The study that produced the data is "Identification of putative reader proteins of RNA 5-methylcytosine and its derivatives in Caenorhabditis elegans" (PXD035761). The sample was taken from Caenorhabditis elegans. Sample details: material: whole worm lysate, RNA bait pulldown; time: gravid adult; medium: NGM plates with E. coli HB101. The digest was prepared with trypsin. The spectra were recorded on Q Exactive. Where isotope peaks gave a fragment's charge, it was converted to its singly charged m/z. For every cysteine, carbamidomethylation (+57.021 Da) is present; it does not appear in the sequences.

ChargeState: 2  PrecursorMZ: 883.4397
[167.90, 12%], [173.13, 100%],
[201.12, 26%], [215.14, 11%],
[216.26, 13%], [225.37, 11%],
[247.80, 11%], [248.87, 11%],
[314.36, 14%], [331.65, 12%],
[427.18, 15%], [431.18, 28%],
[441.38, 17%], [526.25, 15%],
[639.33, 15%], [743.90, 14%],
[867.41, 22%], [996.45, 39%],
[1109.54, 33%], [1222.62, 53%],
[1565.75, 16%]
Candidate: TVDDLLIEYEEADIK (0.90)
Elemental formula: C78H124N16O30
Theoretical neutral mass: 1764.8669 Da
Mass error: -1.2 ppm
Organism: Caenorhabditis elegans
Order not shown by the fragments: T1-V2, Y9-K15
Peak labels: 173.13 (a2+); 201.12 (b2+); 431.18 (b4+); 526.25 (b5-H2O+); 639.33 (b6-H2O+); 867.41 (y7+); 996.45 (y8+); 1109.54 (y9+); 1222.62 (y10+); 1565.75 (y13+)